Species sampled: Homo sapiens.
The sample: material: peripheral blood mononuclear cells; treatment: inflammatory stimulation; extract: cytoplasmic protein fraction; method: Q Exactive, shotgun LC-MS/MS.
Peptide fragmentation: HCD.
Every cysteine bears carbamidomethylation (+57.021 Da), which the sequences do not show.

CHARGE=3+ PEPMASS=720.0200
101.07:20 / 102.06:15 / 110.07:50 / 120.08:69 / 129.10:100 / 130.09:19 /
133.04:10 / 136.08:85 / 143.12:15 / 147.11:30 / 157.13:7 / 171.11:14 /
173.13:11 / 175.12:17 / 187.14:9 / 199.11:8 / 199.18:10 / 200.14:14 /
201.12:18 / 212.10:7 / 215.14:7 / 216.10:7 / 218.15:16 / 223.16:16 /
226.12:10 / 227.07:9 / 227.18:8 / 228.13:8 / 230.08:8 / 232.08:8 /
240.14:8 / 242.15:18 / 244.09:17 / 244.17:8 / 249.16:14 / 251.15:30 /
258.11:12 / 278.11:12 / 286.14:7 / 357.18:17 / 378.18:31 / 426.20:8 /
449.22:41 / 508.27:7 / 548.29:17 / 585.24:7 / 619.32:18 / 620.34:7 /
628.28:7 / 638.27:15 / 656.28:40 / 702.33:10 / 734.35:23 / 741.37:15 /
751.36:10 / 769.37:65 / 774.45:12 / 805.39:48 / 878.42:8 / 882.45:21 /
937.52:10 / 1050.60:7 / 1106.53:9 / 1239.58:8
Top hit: HLSCSALLQDNIADAVACAK picked at isotope +1, 0.90
Modifications: only the fixed ones | Explained intensity: 68% | Organism: Homo sapiens | Measured neutral mass: 2157.038 Da (M+1 peak) | Residues the ladder does not order: H1-L2, S3-A6, Q9-N11
Ions assigned: 101.07 -> imm(Q) | 110.07 -> imm(H) | 129.10 -> y1-18 | 130.09 -> y1-17 | 133.04 -> imm(C(cam)) | 143.12 -> AV-28 internal | 147.11 -> y1 | 171.11 -> AV internal | 199.18 -> LL-28 internal | 200.14 -> y2-18 | 201.12 -> y2-17 | 216.10 -> QD-28 internal | 218.15 -> y2 | 223.16 -> a2 | 227.18 -> LL internal | 228.13 -> NI internal | 230.08 -> DN internal | 232.08 -> AC internal | 242.15 -> LQ internal | 244.09 -> QD internal | 251.15 -> b2 | 258.11 -> ADA internal | 286.14 -> DAV internal | 357.18 -> LQD internal | 378.18 -> y3 | 449.22 -> y4 | 548.29 -> y5 | 619.32 -> y6 | 638.27 -> b6-18 | 656.28 -> b6 | 734.35 -> y7 | 741.37 -> a7 | 751.36 -> b7-18 | 769.37 -> b7 | 805.39 -> y8 | 882.45 -> b8 | 1239.58 -> b11